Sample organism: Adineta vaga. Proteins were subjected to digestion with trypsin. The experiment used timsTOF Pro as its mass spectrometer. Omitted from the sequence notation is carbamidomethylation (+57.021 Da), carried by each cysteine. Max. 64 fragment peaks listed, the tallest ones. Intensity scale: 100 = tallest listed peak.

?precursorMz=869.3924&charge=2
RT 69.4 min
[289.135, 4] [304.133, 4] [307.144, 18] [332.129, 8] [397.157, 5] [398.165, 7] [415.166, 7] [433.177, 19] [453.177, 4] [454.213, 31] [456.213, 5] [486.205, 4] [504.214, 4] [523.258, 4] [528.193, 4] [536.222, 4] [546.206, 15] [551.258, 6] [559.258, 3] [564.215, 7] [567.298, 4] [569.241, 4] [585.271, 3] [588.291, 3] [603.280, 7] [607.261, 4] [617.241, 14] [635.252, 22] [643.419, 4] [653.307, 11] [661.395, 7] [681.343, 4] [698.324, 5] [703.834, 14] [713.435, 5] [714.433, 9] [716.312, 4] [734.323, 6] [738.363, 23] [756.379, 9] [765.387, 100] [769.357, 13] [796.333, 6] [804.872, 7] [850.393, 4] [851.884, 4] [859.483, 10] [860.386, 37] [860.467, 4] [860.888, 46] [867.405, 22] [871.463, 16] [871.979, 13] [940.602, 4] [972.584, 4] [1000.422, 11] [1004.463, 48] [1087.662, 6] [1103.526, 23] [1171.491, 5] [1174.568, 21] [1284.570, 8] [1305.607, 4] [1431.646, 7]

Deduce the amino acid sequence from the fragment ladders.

Precursor neutral mass is 1736.770 Da (m/z 869.3924, charge state 2+).

y series, read from the C-terminus, starting from water plus a proton (19.018):
y2 307.144: +288.126 = possibly C(+57.02) + K
y3 454.213: +147.069 = F
y4 567.298: +113.085 = L/I
y5 681.343: +114.045 = N
y6 738.363: +57.020 = G
y7 867.405: +129.042 = E
y8 1004.463: +137.058 = H
y9 1103.526: +99.063 = V
y10 1174.568: +71.042 = A
y11 1305.607: +131.039 = M
The last y ion falls 432.17 short of MH+, which corresponds to a stretch of undetermined residues

b ladder, read from the N-terminal end, beginning with a proton (1.007):
b 332.129: +331.122 = a stretch of undetermined residues
b 433.177: +101.048 = T
b 564.215: +131.038 = M
b 635.252: +71.037 = A
b 734.323: +99.071 = V
b 1000.422: +266.099 = possibly E + H
b 1171.491: +171.069 = possibly G + N
b 1284.570: +113.079 = L/I
b 1431.646: +147.076 = F
Delta (MH+ - H2O - last b): 288.12 = possibly C(+57.02) + K

That gives {331.122}TMAVHEGNLF{288.126}; these steps do not settle the rest. L = Leu or Ile.

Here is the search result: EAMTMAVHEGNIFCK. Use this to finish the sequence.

- EAM: calculated 331.120, observed 331.122
- C[+57.0215]K: calculated 288.126, observed 288.126
Peptide mass: 1736.768 Da (calculated).

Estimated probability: 99%
Annotated peaks: y2 at 307.14; y3 at 454.21; y4 at 567.30; y5 at 681.34; y6 at 738.36; y7 at 867.41; y8 at 1004.46; y9 at 1103.53; y10 at 1174.57; y11 at 1305.61; y11^2 at 653.31; y12^2 at 703.83; y13^2 at 769.36; y14^2 at 804.87; b3 at 332.13; b4 at 433.18; b5 at 564.22; b6 at 635.25; b7 at 734.32; b9 at 1000.42; b11 at 1171.49; b12 at 1284.57; b13 at 1431.65; b14^2 at 796.33; y2-18 at 289.14; b4-18 at 415.17; b5-18 at 546.21; b6-18 at 617.24; a3 at 304.13; a5 at 536.22; a6 at 607.26; parent-18^2 at 860.39; parent-17^2 at 860.89